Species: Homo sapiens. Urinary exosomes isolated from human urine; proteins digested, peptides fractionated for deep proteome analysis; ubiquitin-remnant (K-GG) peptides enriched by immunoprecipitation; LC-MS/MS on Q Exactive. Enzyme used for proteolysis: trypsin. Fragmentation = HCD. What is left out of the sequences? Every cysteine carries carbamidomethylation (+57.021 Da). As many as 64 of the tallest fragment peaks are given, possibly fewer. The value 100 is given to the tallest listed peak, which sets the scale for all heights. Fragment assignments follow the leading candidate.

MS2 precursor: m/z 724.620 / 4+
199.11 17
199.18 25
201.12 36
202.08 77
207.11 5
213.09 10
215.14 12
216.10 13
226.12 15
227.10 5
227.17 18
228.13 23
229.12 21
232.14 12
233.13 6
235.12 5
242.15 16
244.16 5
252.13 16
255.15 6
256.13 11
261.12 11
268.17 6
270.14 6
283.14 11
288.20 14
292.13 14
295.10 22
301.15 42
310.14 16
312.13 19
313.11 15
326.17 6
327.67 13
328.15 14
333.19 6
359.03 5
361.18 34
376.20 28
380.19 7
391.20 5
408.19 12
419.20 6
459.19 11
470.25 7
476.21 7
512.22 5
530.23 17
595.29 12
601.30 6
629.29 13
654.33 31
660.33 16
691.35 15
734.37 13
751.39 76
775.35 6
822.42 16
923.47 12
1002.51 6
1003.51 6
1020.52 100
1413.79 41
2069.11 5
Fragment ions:
199.11: internal PT
202.08: b2
215.14: internal TI
216.10: internal GGT
226.12: internal QP
228.13: internal LN
232.14: y2
252.13: internal PTA-H2O
270.14: internal PTA
283.14: b3-H2O
292.13: internal YQ
301.15: b3
310.14: internal PTE-H2O
327.67: y6^2+
328.15: internal PTE
333.19: y3
376.20: y7^2+
391.20: internal VYQ
459.19: internal PTEM
470.25: y4
530.23: internal PTEMA
629.29: internal PTEMAV
654.33: y6
734.37: y7-NH3
751.39: y7
822.42: y8
923.47: y9
1002.51: y10-H2O
1003.51: y10-NH3
1020.52: y10
Candidate sequences:
* SNVYQPTEMAVVLNGGTIPTAPPSHTGR picked at isotope +1 (0.85)
PTMs: none
Elemental formula: C125H200N36O41S
Theoretical neutral mass: 2893.4392 Da
Cleavages seen: 10 of 27
Taxon: Homo sapiens
Residues whose order the peaks leave open: S1-N2, Y4-I18, P23-S24, G27-R28